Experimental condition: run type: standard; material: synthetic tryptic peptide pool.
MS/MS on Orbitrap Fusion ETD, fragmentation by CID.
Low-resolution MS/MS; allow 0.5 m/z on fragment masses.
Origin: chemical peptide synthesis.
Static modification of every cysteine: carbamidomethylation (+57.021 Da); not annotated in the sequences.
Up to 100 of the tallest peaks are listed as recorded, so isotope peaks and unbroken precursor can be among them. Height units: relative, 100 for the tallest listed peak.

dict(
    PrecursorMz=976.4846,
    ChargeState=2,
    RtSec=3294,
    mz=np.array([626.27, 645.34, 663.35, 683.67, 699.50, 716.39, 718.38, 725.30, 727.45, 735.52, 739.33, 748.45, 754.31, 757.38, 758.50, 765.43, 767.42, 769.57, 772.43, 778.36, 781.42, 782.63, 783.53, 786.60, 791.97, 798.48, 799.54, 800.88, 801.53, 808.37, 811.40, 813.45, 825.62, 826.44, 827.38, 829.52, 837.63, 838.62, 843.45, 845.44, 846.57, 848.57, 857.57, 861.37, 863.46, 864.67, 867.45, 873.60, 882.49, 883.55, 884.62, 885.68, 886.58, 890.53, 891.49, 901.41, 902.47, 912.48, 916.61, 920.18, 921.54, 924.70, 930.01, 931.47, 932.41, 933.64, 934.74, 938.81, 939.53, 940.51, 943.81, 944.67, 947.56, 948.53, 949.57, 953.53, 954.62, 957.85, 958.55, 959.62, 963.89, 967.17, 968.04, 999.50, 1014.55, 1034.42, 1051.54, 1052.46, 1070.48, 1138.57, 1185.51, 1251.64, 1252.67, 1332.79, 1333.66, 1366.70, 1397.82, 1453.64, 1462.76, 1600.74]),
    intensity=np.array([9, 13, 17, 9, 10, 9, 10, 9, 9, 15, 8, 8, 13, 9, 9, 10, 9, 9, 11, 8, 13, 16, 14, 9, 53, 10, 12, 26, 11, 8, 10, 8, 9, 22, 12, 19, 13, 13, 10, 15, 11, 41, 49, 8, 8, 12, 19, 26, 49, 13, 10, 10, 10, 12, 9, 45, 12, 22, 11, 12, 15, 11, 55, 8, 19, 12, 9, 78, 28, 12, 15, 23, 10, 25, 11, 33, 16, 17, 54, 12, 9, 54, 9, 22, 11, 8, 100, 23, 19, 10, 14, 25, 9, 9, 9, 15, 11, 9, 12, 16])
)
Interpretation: ALGTAAHNMAISLDSFLYG
Confidence in the match: firm
Modifications: none
Elemental formula: C87H134N22O27S
Error: +1.9 ppm
Intensity explained: 23%
Cleavages seen: 9 of 18
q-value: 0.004
Order not shown by the fragments: A1-M9, Y18-G19
Annotation:
901.41 y8+
1014.55 y9+
867.45 b9+
1051.54 b11+
1138.57 b12+
1251.64 b13+
1366.70 b14+
1453.64 b15+
1600.74 b16+
857.57 b17++
718.38 b8-H2O+
967.17 precursor-H2O++
902.47 y8+ 13C
1052.46 b11+ 13C
1252.67 b13+ 13C